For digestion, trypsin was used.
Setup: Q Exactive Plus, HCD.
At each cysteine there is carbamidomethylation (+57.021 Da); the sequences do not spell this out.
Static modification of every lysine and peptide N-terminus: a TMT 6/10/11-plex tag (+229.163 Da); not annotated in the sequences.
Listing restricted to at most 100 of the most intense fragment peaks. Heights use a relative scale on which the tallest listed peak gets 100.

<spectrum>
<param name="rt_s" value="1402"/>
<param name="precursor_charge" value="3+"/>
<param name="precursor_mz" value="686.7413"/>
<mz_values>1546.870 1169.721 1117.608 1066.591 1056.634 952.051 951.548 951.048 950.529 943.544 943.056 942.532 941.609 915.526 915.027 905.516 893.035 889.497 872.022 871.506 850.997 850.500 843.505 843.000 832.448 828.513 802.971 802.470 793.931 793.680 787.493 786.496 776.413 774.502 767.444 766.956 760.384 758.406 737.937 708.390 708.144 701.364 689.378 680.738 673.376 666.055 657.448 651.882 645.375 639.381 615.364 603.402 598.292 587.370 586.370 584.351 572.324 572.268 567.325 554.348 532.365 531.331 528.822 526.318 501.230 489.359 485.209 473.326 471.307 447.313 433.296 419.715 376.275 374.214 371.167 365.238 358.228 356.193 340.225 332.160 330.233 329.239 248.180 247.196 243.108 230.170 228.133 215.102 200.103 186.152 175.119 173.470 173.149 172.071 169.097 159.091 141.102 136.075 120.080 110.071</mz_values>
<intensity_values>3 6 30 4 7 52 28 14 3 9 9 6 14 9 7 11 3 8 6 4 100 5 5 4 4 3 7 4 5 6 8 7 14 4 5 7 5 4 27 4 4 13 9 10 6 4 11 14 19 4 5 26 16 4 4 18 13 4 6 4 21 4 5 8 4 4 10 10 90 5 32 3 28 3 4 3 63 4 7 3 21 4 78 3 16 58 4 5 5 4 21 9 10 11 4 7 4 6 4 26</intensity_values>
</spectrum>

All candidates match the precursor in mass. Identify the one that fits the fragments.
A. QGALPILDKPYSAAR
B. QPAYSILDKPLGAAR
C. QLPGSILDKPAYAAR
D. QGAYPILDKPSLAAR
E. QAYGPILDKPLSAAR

Candidate B, QPAYSILDKPLGAAR.

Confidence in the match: 0.99
Ions assigned: 136.075 -> immonium Y; 175.119 -> y1; 200.103 -> internal GAA; 230.170 -> cleaved tag; 330.233 -> a1; 332.160 -> internal PAY; 358.228 -> b1; 374.214 -> y4; 471.307 -> y7^2; 526.318 -> b3; 528.822 -> y8^2; 567.325 -> y6-NH3; 584.351 -> y6; 680.738 -> precursor-H2O^3; 689.378 -> b4; 737.937 -> b9^2; 758.406 -> b5-H2O; 766.956 -> y12^2; 776.413 -> b5; 802.470 -> y13^2; 802.971 -> y13^2 13C; 843.000 -> b11^2; 843.505 -> b11^2 13C; 850.997 -> y14^2; 889.497 -> b6; 941.609 -> y7; 1056.634 -> y8; 1117.608 -> b8; 1169.721 -> y9